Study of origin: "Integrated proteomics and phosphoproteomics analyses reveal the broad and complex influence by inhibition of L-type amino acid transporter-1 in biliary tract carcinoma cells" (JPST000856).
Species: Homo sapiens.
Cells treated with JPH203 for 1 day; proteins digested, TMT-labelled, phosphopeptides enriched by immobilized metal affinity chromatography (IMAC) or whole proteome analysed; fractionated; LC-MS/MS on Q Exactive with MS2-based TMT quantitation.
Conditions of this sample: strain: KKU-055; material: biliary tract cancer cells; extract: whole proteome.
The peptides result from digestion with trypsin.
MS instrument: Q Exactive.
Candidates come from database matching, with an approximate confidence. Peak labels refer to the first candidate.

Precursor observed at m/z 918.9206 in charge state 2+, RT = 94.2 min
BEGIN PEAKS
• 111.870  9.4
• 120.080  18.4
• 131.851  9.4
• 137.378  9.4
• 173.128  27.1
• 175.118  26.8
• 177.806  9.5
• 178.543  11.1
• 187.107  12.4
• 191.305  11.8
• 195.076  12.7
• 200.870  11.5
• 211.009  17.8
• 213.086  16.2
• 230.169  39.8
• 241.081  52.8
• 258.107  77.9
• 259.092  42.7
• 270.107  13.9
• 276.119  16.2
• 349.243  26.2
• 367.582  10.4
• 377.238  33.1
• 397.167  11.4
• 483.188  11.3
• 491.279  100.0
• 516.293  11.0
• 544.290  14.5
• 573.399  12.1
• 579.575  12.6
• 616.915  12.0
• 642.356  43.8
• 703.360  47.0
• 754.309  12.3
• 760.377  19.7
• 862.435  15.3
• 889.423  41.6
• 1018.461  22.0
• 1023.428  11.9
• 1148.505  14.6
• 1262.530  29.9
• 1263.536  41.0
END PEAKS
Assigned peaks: {"y2 +QE": 276.119, "b1 +[+229.1629]-F": 377.238, "b2 +N": 491.279, "b4 +PD": 703.360, "b5 +G": 760.377, "b6 +E": 889.423, "b7 +E": 1018.461, "b9 +ED": 1262.530, "y2-H2O": 258.107, "y2-NH3": 259.092, "a1": 349.243, "internal PD": 213.086, "internal PDG": 270.107, "immonium F": 120.080, "intact tag": 230.169, "b9 isotope": 1263.536}
ID: [+229.1629]-FNPDGEEEDVTVQE
Estimated probability: 0.99
Modified residues: a TMT 6/10/11-plex tag on the N-terminus
Chemical formula: C75[13C]4H118N17[15N]O32
Calculated mass: 1835.8264 Da
Share of listed intensity explained: 59%
Bonds covered: 8 of 13
Protein match: Centrosomal protein of 170 kDa (CEP170, Q5SW79)
Precursor neutral mass: 1835.827 Da
Stretches of unproven order: P3-D4, E8-D9, V10-V12, Q13-E14